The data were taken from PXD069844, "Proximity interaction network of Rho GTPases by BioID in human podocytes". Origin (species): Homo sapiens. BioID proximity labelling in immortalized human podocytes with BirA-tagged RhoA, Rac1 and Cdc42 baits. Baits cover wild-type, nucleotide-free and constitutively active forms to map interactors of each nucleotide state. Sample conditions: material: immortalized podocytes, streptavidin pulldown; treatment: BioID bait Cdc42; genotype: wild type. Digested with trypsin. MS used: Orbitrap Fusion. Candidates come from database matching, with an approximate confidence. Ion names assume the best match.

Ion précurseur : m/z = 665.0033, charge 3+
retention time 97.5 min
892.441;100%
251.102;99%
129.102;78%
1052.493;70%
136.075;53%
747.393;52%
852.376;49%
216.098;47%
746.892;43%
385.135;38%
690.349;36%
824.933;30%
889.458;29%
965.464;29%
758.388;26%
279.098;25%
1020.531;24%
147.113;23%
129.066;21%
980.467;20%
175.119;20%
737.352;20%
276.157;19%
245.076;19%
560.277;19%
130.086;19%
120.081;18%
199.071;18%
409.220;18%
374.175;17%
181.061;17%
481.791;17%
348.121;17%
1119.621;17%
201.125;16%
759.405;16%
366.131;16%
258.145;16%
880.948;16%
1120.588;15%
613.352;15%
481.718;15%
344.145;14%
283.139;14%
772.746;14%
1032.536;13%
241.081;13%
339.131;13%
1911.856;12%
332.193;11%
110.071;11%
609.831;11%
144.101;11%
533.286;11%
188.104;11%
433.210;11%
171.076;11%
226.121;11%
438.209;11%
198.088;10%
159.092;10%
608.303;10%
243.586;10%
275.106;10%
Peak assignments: 892.441 y7, 129.102 y1-H2O, 136.075 Imm-Y, 747.393 y12^2+i, 216.098 b2, 746.892 y12^2, 385.135 b4-NH3, 690.349 y11^2, 824.933 y14^2, 889.458 y15^2, 1020.531 y8, 147.113 y1, 276.157 y2, 130.086 y1-NH3, 199.071 b2-NH3, 374.175 VLC[Carboxymethyl] internal, 1119.621 y9, 258.145 y2-H2O, 880.948 y15-NH3^2, 609.831 y10^2, 188.104 a2, 438.209 y7-NH3^2, 198.088 b2-H2O
First choice: TNEGVLC[Carboxymethyl]VVKPLNYEEK (confidence 0.99)
Calculated mass: 1991.9874 Da; Precursor error: +0.3 ppm; Explained intensity: 47%; Bond coverage: 10 of 16; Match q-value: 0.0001; Protein: Desmocollin-2 (DSC2, Q02487); Location: 412-428; Organism: Homo sapiens; Observed mass: 1991.988 Da
Likely interfering peptide: DYSLDEFEANK [z=2] - 279.098 b2, 332.193 y3, 366.131 b3, 608.303 y5, 852.376 y7, 965.464 y8, 1052.493 y9